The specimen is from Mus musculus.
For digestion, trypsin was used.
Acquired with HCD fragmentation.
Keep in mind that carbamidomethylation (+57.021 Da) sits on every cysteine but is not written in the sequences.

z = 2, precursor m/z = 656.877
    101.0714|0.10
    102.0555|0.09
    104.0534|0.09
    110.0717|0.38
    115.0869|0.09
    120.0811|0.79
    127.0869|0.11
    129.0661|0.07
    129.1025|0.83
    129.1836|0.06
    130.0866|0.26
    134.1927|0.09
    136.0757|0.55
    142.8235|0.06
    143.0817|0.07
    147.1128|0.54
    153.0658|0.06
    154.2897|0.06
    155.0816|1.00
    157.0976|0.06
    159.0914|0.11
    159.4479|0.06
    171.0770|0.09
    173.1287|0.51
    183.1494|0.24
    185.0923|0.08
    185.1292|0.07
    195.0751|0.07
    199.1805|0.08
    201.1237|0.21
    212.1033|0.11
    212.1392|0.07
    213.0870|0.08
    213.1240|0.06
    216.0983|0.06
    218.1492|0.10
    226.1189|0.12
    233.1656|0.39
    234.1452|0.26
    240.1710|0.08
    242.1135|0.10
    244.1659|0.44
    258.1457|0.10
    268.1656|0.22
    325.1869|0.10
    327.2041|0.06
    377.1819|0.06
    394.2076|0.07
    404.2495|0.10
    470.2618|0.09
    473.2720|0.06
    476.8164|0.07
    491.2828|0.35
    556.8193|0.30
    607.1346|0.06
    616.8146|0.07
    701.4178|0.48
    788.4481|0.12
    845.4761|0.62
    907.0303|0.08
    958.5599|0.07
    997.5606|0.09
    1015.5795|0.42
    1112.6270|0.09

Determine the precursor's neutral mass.
1311.739 Da = 2 × (m/z − 1.00728).

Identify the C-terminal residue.
Lysine (K)

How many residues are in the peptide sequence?
14 residues long.

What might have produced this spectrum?
LSPGLGSPISGLSK
Match probability: 0.99

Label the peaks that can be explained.
y1-H2O (129.1025), y1-NH3 (130.0866), y1 (147.1128), a2 (173.1287), b2 (201.1237), y2 (234.1452), internal-SPG (242.1135), internal-LGS (258.1457), internal-PGL (268.1656), internal-PGLG (325.1869), y4 (404.2495), y5-H2O (473.2720), y5 (491.2828), y12++ (556.8193), y7 (701.4178), y8 (788.4481), y9 (845.4761), y10 (958.5599), y11-H2O (997.5606), y11 (1015.5795), y12 (1112.6270)

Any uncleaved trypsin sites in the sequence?
No site was missed.